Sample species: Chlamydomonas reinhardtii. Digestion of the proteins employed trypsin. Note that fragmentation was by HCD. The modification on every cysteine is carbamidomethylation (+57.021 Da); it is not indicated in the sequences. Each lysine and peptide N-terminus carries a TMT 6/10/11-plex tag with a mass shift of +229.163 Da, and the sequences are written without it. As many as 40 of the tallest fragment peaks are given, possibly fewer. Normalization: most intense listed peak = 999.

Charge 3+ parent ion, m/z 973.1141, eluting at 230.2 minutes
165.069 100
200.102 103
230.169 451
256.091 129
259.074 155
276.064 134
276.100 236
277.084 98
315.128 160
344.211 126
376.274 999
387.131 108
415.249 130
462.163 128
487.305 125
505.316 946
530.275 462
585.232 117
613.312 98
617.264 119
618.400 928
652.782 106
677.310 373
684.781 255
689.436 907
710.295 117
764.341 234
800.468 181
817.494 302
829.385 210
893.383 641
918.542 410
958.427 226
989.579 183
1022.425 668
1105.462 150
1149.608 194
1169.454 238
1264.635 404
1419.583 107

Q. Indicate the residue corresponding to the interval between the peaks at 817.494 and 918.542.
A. The two peaks differ by 101.048; this matches threonine (T), residue mass 101.048.

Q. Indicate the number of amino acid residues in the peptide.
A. Residue count: 22.

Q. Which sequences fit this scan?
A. NADM(ox)SEEM(ox)QADAVDCATQALEK 0.99

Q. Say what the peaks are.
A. y1 376.274; y2 505.316; y3 618.400; y4 689.436; y5 817.494; y6 918.542; y7 989.579; y8 1149.608; y9 1264.635; b1 344.211; b2 415.249; b3 530.275; b4 677.310; b5 764.341; b6 893.383; b7 1022.425; b8 1169.454; y2-H2O 487.305; y5-NH3 800.468; b4-CH4SO 613.312; b6-CH4SO 829.385; b7-CH4SO 958.427; b8-CH4SO 1105.462; b11-CH4SO 1419.583; int QA 200.102; int EM(ox)-H2O 259.074; int DC 276.064; int M(ox)Q 276.100; int EM(ox) 277.084; int QAD 315.128; int M(ox)QAD 462.163; whole tag 230.169

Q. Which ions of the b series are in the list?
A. b1, b2, b3, b4, b5, b6, b7 and b8.

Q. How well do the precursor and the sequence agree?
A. The error is +0.4 ppm relative to the theoretical m/z of 973.1137.

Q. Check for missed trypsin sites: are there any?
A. No site was missed.